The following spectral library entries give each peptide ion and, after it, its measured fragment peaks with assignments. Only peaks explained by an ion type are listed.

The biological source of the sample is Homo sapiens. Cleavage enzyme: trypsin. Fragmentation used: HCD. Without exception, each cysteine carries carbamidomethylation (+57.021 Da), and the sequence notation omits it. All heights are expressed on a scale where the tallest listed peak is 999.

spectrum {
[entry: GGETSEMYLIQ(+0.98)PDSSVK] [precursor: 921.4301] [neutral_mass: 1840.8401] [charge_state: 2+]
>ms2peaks
- mass: 102.055, I: 103, ann: immonium E
- mass: 129.102, I: 81, ann: y1-H2O
- mass: 136.076, I: 95, ann: immonium Y
- mass: 147.113, I: 119, ann: y1
- mass: 213.087, I: 82, ann: internal PD
- mass: 244.093, I: 117, ann: b3
- mass: 300.119, I: 120, ann: internal PDS
- mass: 345.141, I: 70, ann: b4
- mass: 420.246, I: 199, ann: y4
- mass: 543.204, I: 90, ann: b6-H2O
- mass: 614.315, I: 68, ann: y6-H2O
- mass: 632.326, I: 999, ann: y6
- mass: 692.255, I: 83, ann: b7
- mass: 740.357, I: 549, ann: y13-H2O²⁺
- mass: 743.357, I: 318, ann: y7-H2O
- mass: 761.369, I: 508, ann: y7
- mass: 837.308, I: 74, ann: b8-H2O
- mass: 874.453, I: 618, ann: y8
- mass: 987.536, I: 672, ann: y9
- mass: 1150.601, I: 527, ann: y10
- mass: 1281.641, I: 315, ann: y11
- mass: 1410.685, I: 144, ann: y12
- mass: 1497.711, I: 106, ann: y13
}
Certainty: very high

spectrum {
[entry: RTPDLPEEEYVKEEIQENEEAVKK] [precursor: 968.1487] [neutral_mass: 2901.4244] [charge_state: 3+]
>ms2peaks
- mass: 129.102, I: 999, ann: y1-H2O
- mass: 136.075, I: 414, ann: immonium Y
- mass: 147.112, I: 164, ann: y1
- mass: 228.171, I: 191, ann: internal VK
- mass: 257.196, I: 96, ann: y2-H2O
- mass: 259.092, I: 97, ann: internal EE
- mass: 275.207, I: 354, ann: y2
- mass: 356.144, I: 118, ann: internal PEE
- mass: 374.275, I: 96, ann: y3
- mass: 445.312, I: 98, ann: y4
- mass: 470.234, I: 505, ann: b4
- mass: 485.186, I: 85, ann: internal PEEE
- mass: 534.251, I: 220, ann: b9²⁺
- mass: 574.350, I: 82, ann: y5
- mass: 583.319, I: 556, ann: b5
- mass: 784.871, I: 129, ann: b13-H2O²⁺
- mass: 787.398, I: 143, ann: y13²⁺
- mass: 793.885, I: 222, ann: b13²⁺
- mass: 809.412, I: 223, ann: b7
- mass: 817.435, I: 117, ann: y7
- mass: 858.410, I: 174, ann: b14²⁺
- mass: 938.446, I: 142, ann: b8
- mass: 946.472, I: 151, ann: y8
- mass: 1057.502, I: 116, ann: y9-NH3
- mass: 1067.500, I: 490, ann: b9
- mass: 1074.539, I: 223, ann: y9
- mass: 1187.625, I: 201, ann: y10
- mass: 1229.552, I: 98, ann: b20²⁺
- mass: 1230.559, I: 469, ann: b10
- mass: 1301.637, I: 292, ann: a11
- mass: 1316.658, I: 192, ann: y11
- mass: 1329.628, I: 530, ann: b11
- mass: 1445.710, I: 346, ann: y12
}
Certainty: very high